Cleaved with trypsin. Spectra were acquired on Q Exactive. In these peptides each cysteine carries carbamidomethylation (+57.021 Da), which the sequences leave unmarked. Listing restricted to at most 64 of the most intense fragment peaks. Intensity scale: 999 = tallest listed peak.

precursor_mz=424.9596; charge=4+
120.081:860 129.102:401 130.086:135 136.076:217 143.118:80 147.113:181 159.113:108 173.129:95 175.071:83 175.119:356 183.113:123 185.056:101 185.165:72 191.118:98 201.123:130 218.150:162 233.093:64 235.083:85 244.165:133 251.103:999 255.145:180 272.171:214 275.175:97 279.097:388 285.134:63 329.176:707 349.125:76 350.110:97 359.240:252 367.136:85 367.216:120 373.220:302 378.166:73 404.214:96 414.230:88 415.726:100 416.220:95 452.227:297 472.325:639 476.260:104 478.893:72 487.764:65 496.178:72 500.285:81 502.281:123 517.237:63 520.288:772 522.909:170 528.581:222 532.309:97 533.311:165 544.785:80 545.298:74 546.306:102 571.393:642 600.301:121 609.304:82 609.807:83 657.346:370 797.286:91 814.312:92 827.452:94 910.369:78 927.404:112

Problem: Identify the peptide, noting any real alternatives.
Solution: LDNHENFGLHFTPR [99%]

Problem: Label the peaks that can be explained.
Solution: y1+ = 175.119; y2+ = 272.171; y3+ = 373.220; y4+ = 520.288; y5+ = 657.346; y5++ = 329.176; y7+ = 827.452; y7++ = 414.230; y8++ = 487.764; y9++ = 544.785; y10++ = 609.304; y11+++ = 452.227; y13+++ = 528.581; b8+ = 927.404; y2-NH3+ = 255.145; y4-H2O+ = 502.281; y10-H2O++ = 600.301; b8-NH3+ = 910.369; a2+ = 201.123; internal HF = 285.134; internal DNH = 367.136; internal DNHE = 496.178; immonium F = 120.081; y10++ isotope = 609.807

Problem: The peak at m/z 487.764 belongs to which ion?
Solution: m/z 487.764 = y8++; the last 8 residues (FGLHFTPR), charge 2+.

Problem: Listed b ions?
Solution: b8.